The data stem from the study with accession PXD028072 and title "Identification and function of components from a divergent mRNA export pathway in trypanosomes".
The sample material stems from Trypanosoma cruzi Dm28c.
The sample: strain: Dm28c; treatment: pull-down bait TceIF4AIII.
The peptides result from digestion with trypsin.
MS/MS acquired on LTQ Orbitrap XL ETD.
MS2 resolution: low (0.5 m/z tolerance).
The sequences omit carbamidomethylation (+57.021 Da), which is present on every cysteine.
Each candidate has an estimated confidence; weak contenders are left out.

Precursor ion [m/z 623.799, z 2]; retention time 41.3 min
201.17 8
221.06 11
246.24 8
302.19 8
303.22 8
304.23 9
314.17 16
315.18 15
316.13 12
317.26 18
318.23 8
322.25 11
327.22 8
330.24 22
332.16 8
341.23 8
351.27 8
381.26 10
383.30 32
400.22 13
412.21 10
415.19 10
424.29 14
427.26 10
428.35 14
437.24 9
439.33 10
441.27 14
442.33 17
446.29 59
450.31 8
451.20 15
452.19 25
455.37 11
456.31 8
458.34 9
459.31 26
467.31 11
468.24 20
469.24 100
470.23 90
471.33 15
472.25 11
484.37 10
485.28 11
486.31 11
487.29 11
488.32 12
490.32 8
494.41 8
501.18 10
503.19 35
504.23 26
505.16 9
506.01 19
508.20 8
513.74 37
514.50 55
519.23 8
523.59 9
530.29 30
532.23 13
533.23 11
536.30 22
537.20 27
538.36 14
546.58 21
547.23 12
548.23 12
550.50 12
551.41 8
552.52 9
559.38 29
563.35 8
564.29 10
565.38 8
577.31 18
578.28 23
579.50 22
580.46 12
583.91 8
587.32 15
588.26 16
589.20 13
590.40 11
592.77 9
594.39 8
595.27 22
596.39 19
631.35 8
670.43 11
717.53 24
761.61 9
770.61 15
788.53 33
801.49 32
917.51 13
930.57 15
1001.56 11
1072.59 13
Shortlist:
1. (ac)-SAEEATGLEAAR | 0.99
Molecular formula: C50H83N15O22
Matched intensity: 23%
Bonds covered: 10 of 11
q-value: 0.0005
Protein: Paraflagellar rod protein 3 (TCDM_07792, V5BDW8)
Protein positions: 2-13
Species: Trypanosoma cruzi
Marked peaks:
- y2, 246.24
- y3, 317.26
- y4, 446.29
- y5, 559.38
- y7, 717.53
- y8, 788.53
- y9, 917.51
- b2, 201.17
- b3, 330.24
- b4, 459.31
- b5, 530.29
- b6, 631.35
- b8, 801.49
- b9, 930.57
- b10, 1001.56
- b11, 1072.59
- y4-H2O, 428.35
- b4-H2O, 441.27
- a3, 302.19